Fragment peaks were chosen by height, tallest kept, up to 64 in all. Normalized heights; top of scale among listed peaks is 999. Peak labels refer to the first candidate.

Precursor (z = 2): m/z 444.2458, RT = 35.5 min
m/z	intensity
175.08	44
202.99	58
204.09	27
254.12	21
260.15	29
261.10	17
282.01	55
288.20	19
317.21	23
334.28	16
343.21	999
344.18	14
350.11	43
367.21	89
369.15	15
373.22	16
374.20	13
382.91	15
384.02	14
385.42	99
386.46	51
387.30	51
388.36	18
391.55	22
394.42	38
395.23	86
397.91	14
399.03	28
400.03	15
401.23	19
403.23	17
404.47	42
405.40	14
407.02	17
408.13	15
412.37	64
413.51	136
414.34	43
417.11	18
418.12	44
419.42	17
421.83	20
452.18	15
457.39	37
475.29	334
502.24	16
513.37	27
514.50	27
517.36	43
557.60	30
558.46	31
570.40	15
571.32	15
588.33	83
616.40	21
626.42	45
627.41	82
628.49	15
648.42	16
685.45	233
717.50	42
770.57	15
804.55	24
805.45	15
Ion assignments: 175.08 -> a2, 202.99 -> b2, 282.01 -> b3-H2O, 317.21 -> y3, 343.21 -> y7++, 395.23 -> b4-H2O, 418.12 -> y4, 457.39 -> y5-H2O, 475.29 -> y5, 588.33 -> y6, 685.45 -> y7
Peptide candidates: {"DSPIGTLGK": 0.99}
Chemical formula: C38H66N10O14
Precursor mass error: +1.2 ppm
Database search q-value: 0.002
Neutral mass: 886.477 Da
Order taken from the database: D1-S2, L7-K9

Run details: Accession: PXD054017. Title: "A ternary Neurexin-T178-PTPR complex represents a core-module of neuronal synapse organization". Species listed for the study: Mus musculus and Rattus norvegicus. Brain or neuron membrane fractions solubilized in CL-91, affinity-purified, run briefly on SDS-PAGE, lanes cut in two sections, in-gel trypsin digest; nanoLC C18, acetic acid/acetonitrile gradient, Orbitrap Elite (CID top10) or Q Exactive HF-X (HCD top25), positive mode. The sample: material: brain membrane fraction; treatment: affinity purification with anti-CAC1E; method: Orbitrap Elite, CID top10. Digestion was done with trypsin. The data were collected using CID fragmentation. Fragment m/z values are accurate only to about 0.5.